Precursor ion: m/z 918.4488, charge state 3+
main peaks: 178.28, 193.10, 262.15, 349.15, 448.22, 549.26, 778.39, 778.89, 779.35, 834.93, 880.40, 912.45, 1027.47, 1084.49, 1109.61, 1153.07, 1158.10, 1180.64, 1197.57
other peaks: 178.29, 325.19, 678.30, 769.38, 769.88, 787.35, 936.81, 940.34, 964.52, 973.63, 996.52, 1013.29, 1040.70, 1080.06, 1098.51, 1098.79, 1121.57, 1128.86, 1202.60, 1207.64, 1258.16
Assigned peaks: 262.15 y2, 549.26 y5, 678.30 y6, 779.35 y7, 880.40 y8, 1027.47 y9, 1084.49 y10, 1197.57 y11, 1153.07 y22^2, 1202.60 y23^2, 349.15 b3, 448.22 b4, 996.52 b10, 1109.61 b11, 1180.64 b12, 778.39 b15^2, 834.93 b16^2, 769.38 b15-H2O^2, 769.88 b15-NH3^2, 193.10 a2, 912.45 precursor-NH3^3, 778.89 b15^2 M+1
Candidates:
1) GYQVGGAIHIIANNM[+15.9949]IGFTTESAESR via the M+1 peak (90%)
Modifications: oxidation on M15; Formula: C118H186N34O40S; Calculated mass: 2751.3286 Da; Explained intensity: 59%; Measured neutral mass: 2752.325 Da (M+1 peak)

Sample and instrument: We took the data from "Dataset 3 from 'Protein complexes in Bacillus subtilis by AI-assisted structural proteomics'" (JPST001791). Material from Bacillus subtilis subsp. subtilis str. 168 was analysed. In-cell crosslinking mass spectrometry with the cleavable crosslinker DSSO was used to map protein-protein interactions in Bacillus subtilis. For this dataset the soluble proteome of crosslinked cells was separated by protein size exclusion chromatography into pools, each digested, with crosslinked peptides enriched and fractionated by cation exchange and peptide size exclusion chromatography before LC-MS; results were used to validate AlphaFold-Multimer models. Experimental condition: strain: 168; material: cells, soluble proteome; treatment: in-cell crosslinking with DSSO; extract: crosslinked peptides enriched by cation exchange and size exclusion chromatography. Digestion enzyme: trypsin. Data were collected on Orbitrap Fusion Lumos.